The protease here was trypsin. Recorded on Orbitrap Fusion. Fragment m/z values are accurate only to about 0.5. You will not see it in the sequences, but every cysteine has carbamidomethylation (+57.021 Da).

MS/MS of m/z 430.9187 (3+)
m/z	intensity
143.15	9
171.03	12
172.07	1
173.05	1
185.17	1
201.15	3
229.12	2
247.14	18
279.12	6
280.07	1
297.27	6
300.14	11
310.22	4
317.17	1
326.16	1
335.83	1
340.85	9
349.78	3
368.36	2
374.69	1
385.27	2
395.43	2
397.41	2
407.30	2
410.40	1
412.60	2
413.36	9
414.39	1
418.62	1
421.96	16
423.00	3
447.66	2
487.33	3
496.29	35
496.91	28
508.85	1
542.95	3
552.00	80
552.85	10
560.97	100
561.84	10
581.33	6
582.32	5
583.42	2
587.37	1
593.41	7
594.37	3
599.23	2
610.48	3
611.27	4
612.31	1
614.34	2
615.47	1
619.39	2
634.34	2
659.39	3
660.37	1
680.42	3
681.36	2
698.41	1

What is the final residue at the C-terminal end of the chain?
The residue is lysine (K).

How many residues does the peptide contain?
12 residues.

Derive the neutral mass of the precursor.
The neutral mass is 1289.734 Da, from (m/z − 1.00728) × 3.

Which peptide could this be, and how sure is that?
AVEPTLSPVHLK (99%)

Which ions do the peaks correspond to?
| m/z | ion |
|---|---|
| 496.29 | y4 |
| 593.41 | y5 |
| 680.42 | y6 |
| 560.97 | y10^2+ |
| 610.48 | y11^2+ |
| 171.03 | b2 |
| 300.14 | b3 |
| 611.27 | b6 |
| 349.78 | b7^2+ |
| 552.00 | y10-H2O^2+ |
| 143.15 | a2 |
| 340.85 | y6^2+ or b7-H2O^2+ |
| 594.37 | y5 M+1 |
| 612.31 | b6 M+1 |
| 681.36 | y6 M+1 |